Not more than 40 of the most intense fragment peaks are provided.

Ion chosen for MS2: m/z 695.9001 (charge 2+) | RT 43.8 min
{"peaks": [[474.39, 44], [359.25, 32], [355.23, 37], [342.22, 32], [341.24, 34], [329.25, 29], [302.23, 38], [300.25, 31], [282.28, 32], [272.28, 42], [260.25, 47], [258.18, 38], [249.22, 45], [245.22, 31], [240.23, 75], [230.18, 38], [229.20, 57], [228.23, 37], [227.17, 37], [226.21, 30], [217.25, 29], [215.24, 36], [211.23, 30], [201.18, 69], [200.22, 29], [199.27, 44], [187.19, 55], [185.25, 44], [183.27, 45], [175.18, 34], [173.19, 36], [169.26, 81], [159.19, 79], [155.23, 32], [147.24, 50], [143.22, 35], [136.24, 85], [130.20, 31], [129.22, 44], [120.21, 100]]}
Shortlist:
1) VSAAEAQFITILK - 99%
Mass error: -0.8 ppm
Share of listed intensity explained: 29%
Bond coverage: 6 of 12
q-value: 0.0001
Neutral mass: 1389.786 Da
Order not fixed by the main ion series: V1-S2, E5-I9, T10-I11
Fragment ions:
| m/z | ion |
|---|---|
| 120.21 | immonium F |
| 147.24 | y1 |
| 159.19 | a2 |
| 187.19 | b2 |
| 240.23 | b3-H2O |
| 258.18 | b3 |
| 260.25 | y2 |
| 329.25 | b4 |
| 474.39 | y4 |

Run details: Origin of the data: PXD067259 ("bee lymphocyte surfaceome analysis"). Sample origin: Apis mellifera. Experimental condition: material: hemocytes; extract: cell-surface tryptic shaving peptides. The digestion used trypsin. Spectra were acquired by HCD fragmentation; the instrument was Orbitrap Exploris 240. Low-resolution MS/MS; allow 0.5 m/z on fragment masses.